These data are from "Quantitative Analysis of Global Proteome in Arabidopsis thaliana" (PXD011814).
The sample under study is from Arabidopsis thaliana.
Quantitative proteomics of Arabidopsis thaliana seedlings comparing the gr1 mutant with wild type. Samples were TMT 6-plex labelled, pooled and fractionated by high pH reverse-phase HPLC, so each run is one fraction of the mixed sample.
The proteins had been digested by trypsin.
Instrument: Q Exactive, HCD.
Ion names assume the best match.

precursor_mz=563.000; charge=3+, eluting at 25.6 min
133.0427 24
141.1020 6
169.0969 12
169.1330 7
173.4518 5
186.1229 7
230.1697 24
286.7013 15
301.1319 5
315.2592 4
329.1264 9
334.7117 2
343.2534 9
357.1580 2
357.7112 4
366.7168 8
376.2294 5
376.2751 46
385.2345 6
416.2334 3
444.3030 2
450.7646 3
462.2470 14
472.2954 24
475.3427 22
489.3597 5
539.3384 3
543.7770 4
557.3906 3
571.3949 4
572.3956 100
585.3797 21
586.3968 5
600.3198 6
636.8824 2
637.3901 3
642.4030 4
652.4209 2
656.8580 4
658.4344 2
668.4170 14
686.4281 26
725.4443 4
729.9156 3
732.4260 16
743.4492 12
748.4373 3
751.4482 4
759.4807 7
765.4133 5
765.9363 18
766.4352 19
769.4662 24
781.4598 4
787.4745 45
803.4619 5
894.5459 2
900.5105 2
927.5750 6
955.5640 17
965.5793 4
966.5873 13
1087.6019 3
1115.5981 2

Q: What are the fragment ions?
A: y1+ +K[TMT6plex] = 376.2751 | y2+ +V = 475.3427 | y3+ +P = 572.3956 | y3++ = 286.7013 | y4+ +C[Carbamidomethyl] = 732.4260 | y4++ = 366.7168 | y5+ +A = 803.4619 | y6+ +P = 900.5105 | y6++ = 450.7646 | b1+ +[TMT6plex]-L = 343.2534 | b2+ +E = 472.2954 | b3+ +L = 585.3797 | b4+ +T = 686.4281 | b5+ +T = 787.4745 | b7+ +PA = 955.5640 | b8+ +C[Carbamidomethyl] = 1115.5981 | b4-H2O+ = 668.4170 | b5-H2O+ = 769.4662 | a1+ = 315.2592 | a2+ = 444.3030 | a3+ = 557.3906 | a4+ = 658.4344 | a5+ = 759.4807 | a7+ = 927.5750 | a8+ = 1087.6019 | internal PA-CO = 141.1020 | internal PA = 169.0969 | internal PAC[Carbamidomethyl] = 329.1264 | internal C[Carbamidomethyl]PV = 357.1580 | immonium C(cam) = 133.0427 | intact tag = 230.1697

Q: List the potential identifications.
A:
- [TMT6plex]-LELTTPAC[Carbamidomethyl]PVK[TMT6plex]: almost certain